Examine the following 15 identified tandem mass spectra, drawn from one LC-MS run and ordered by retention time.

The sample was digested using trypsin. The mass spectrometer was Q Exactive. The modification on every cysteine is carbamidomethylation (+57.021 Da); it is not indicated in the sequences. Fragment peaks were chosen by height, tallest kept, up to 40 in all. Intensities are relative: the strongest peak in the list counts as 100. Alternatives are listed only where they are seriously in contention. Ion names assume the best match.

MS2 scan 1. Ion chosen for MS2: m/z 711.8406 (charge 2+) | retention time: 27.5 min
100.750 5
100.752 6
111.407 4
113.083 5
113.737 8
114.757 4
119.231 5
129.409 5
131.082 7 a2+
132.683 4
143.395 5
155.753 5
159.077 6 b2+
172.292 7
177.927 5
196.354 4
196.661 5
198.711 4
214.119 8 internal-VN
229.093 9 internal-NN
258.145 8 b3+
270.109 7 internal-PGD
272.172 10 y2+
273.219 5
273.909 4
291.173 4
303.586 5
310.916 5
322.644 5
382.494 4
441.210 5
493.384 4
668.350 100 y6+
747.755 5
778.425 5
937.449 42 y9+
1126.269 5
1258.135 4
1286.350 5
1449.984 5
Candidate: SAVNNPGDPGNQPR [fairly confident, 90%]
Modified residues: none
Chemical formula: C57H91N21O22
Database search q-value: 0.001
Measured neutral mass: 1421.667 Da
Order taken from the database: S1-A2, P6-D8, P9-Q12, P13-R14

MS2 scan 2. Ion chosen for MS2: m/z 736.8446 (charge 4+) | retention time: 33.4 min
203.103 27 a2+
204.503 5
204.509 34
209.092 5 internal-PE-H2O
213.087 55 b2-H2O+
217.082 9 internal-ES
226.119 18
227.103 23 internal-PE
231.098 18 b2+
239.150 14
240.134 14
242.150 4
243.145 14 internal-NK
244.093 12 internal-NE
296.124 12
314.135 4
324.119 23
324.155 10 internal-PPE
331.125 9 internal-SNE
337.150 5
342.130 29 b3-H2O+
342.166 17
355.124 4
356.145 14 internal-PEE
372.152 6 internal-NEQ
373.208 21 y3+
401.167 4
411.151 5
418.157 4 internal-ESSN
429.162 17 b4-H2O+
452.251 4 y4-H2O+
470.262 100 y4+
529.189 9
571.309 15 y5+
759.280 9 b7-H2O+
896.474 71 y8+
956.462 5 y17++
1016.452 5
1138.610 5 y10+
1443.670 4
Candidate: ETESSNEQKPEETSTENKPEVTPPEK [fairly confident, 90%]
Modified residues: none
Chemical formula: C121H194N32O53
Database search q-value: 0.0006
Measured neutral mass: 2943.349 Da
Order taken from the database: E1-T2, E3-K9, P10-E16, N17-K18, P19-V21, P24-K26

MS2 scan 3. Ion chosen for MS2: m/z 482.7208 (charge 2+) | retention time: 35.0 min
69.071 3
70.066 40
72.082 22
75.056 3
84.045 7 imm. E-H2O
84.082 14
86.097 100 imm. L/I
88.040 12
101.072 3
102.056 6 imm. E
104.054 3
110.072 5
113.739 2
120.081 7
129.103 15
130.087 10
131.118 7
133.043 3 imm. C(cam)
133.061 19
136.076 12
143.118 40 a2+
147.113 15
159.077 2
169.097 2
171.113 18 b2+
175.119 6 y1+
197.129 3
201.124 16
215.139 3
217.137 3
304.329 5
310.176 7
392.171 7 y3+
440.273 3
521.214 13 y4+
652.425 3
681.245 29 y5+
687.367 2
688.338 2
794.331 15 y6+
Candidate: GIICECGR [confident, 98%]
Modified residues: only the fixed ones
Chemical formula: C37H65N13O13S2
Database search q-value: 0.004
Measured neutral mass: 963.427 Da
Order taken from the database: G1-I2, C6-G7

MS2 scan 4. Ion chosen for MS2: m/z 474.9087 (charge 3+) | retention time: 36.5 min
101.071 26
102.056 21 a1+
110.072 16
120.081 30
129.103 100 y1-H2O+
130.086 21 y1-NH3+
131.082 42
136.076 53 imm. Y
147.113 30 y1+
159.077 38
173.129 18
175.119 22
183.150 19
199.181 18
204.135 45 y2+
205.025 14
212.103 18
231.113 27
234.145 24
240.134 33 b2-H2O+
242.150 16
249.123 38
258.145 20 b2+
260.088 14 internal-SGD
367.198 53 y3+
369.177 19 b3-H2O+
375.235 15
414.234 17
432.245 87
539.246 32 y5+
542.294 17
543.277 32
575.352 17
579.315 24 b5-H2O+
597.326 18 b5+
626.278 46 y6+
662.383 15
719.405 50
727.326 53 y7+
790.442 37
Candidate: EKEPIVTSGDYGK [confident, 99%]
Modified residues: none
Chemical formula: C62H99N15O23
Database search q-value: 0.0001
Measured neutral mass: 1421.704 Da
Order taken from the database: E1-K2, E3-I5, G9-D10
Likely co-fragmented peptide: ASAGSSLISR, 2+, precursor 474.76. Ions: b2+ 159.077, y1+ 175.119, y3+ 375.235, y5+ 575.352, y6+ 662.383, y7+ 719.405, y8+ 790.442

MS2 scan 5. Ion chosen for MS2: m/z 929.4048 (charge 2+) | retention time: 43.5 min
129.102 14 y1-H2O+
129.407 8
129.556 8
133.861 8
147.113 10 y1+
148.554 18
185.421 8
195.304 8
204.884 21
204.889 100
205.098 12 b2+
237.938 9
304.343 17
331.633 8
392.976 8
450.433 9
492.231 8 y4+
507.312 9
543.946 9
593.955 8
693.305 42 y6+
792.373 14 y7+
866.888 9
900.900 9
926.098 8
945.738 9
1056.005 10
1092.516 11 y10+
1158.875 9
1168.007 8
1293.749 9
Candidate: FGSTDEESNVVSNSEEK [fairly confident, 90%]
Modified residues: none
Chemical formula: C75H116N20O35
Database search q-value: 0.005
Measured neutral mass: 1856.795 Da
Order taken from the database: F1-G2, S3-E7, S8-V10, S12-N13, S14-E16

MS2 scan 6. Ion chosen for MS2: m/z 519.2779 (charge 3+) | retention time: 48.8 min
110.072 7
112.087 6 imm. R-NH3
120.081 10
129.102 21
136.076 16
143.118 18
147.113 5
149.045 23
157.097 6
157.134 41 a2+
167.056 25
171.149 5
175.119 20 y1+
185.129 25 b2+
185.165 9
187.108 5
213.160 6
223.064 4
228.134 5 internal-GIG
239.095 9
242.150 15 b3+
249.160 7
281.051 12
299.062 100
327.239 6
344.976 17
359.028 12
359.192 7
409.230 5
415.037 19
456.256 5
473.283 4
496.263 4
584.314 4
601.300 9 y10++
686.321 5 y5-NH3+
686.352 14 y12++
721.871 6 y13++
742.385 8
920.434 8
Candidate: LAGIGVENVEENRR [fairly confident, 90%]
Modified residues: none
Chemical formula: C64H110N22O23
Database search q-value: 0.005
Measured neutral mass: 1554.812 Da
Order taken from the database: G5-R13

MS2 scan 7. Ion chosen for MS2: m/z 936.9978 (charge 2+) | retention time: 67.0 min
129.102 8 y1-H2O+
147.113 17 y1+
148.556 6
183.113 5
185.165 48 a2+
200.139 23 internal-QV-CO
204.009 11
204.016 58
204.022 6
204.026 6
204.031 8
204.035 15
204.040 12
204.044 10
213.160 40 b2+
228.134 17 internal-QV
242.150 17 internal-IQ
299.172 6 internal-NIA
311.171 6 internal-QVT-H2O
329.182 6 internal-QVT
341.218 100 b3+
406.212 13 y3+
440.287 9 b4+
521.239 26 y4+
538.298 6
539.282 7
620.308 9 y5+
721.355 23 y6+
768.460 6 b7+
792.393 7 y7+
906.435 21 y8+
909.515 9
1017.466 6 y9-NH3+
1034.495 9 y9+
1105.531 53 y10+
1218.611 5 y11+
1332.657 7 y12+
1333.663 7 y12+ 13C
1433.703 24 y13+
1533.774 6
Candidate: VIQVTNIAQNATVDQMK [confident, 99%]
Modified residues: none
Chemical formula: C79H137N23O27S
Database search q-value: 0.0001
Measured neutral mass: 1871.981 Da
Order taken from the database: V1-I2, Q15-M16

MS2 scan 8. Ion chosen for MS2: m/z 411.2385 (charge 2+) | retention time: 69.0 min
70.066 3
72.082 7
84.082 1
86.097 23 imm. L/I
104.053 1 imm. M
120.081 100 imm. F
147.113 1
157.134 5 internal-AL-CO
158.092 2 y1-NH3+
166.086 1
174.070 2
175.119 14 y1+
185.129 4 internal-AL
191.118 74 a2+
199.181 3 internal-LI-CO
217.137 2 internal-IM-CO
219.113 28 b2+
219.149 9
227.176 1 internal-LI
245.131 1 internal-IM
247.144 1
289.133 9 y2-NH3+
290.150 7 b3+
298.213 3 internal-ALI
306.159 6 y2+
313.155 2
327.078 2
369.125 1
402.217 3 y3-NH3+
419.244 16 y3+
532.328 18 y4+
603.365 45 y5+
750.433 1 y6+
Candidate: AFALIMR [confident, 98%]
Modified residues: none
Chemical formula: C38H64N10O8S
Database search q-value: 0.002
Measured neutral mass: 820.462 Da
Order taken from the database: none

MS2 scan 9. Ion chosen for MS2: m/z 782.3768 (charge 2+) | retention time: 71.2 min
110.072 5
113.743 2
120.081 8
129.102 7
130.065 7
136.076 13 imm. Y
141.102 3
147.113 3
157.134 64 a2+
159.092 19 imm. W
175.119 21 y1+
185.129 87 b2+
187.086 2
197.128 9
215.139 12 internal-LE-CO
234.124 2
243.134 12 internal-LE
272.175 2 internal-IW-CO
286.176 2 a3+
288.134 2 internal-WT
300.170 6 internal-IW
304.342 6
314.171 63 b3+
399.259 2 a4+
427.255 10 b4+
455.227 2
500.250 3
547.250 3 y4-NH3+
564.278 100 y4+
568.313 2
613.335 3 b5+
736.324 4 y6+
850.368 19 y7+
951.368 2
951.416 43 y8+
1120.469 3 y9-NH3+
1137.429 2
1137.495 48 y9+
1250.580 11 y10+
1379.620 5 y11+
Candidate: ALEIWTNGDPYER [confident, 99%]
Modified residues: none
Chemical formula: C70H102N18O23
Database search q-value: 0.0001
Measured neutral mass: 1562.739 Da
Order taken from the database: A1-L2, G8-D9, P10-E12

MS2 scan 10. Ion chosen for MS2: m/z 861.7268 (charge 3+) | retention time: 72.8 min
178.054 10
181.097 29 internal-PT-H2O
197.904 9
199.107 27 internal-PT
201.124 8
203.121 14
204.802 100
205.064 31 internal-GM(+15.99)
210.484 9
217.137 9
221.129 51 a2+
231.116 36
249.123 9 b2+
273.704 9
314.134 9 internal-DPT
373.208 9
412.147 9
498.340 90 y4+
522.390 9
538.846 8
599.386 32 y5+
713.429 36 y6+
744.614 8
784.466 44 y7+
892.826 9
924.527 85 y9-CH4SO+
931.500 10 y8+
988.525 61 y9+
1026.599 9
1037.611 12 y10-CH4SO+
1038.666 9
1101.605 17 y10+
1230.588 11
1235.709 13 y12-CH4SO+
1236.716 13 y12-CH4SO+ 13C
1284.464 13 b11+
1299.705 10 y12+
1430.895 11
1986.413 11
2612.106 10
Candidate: TFDGSCNNLCDPTLGM(+15.99)ANTPLIR [fairly confident, 90%]
Modified residues: oxidation on M16
Chemical formula: C106H171N31O38S3
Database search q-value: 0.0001
Measured neutral mass: 2582.159 Da
Order taken from the database: T1-F2, D3-D11, P12-T13, P20-R23

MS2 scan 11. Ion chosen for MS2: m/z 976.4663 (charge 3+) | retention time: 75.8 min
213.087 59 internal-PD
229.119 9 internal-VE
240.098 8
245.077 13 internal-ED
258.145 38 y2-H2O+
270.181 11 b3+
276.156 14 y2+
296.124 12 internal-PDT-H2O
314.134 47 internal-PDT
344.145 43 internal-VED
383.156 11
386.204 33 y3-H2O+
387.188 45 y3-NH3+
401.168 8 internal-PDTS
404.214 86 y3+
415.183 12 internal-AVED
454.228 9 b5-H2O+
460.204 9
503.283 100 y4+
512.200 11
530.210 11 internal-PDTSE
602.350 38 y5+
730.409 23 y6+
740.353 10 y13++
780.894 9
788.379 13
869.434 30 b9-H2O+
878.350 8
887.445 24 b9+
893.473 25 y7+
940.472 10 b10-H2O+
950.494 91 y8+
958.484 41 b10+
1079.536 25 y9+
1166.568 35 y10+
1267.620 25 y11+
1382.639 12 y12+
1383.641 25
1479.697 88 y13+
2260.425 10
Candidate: AVVDSSQSLAVEDFPDTSEGYQVVQEK [confident, 99%]
Modified residues: none
Chemical formula: C126H195N31O49
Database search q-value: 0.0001
Measured neutral mass: 2926.377 Da
Order taken from the database: A1-V3, D4-L9, V11-F14, E26-K27

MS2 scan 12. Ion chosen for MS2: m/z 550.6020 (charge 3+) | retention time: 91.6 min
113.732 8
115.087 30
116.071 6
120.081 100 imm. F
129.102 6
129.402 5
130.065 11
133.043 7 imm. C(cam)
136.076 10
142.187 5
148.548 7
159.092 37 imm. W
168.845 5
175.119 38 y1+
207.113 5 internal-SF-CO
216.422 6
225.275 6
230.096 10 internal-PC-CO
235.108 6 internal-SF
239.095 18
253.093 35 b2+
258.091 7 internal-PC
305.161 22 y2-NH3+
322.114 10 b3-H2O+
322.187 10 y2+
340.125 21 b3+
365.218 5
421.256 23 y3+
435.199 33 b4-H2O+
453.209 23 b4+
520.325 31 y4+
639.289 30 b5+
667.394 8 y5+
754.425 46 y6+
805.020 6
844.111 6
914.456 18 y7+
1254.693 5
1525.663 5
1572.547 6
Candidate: DHSLWPCSFVVFR [confident, 99%]
Modified residues: only the fixed ones
Chemical formula: C77H108N20O19S
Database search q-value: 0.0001
Measured neutral mass: 1648.784 Da
Order taken from the database: D1-H2

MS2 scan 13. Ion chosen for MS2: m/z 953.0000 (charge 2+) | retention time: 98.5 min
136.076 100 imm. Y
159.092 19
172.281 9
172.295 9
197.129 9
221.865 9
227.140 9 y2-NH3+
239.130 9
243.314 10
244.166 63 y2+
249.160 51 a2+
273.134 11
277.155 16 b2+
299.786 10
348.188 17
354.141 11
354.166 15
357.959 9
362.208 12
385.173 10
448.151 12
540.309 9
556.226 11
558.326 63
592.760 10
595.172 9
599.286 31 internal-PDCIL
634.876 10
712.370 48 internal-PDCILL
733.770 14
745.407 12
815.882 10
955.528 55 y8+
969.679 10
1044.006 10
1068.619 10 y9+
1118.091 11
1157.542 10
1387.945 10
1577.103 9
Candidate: YLGGDSMLLPDCILLPK [fairly confident, 90%]
Modified residues: only the fixed ones
Chemical formula: C86H141N19O25S2
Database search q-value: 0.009
Measured neutral mass: 1903.985 Da
Order taken from the database: Y1-L2, G3-L8, P10-L15, P16-K17

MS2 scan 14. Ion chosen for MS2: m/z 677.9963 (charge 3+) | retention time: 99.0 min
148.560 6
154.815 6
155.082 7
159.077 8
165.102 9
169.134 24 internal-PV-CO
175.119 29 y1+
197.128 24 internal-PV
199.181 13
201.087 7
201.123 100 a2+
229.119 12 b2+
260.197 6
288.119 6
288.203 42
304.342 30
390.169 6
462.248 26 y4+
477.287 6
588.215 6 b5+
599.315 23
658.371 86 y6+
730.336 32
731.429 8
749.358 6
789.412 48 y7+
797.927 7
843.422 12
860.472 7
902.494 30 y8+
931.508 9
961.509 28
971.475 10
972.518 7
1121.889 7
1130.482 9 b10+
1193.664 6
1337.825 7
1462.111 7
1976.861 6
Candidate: DIEDDIDSNLLMPVGVMR [fairly confident, 90%]
Modified residues: none
Chemical formula: C85H142N22O31S2
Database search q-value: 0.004
Measured neutral mass: 2030.967 Da
Order taken from the database: D1-I2, E3-D5, I6-L10, P13-V14, G15-M17

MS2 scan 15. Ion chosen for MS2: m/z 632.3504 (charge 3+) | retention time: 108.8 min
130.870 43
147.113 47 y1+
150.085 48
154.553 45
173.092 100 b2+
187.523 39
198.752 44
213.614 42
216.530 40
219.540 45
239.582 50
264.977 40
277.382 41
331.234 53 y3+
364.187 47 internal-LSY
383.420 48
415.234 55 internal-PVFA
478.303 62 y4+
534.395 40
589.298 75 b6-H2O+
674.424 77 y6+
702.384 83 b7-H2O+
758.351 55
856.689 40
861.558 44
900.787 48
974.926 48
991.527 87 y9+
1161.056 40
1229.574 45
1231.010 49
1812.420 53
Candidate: TAALSYLIAGEMPVFALK [fairly confident, 90%]
Modified residues: none
Chemical formula: C89H143N19O24S
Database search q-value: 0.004
Measured neutral mass: 1894.029 Da
Order taken from the database: T1-A2, A3-A9, G10-M12, P13-V14, A16-L17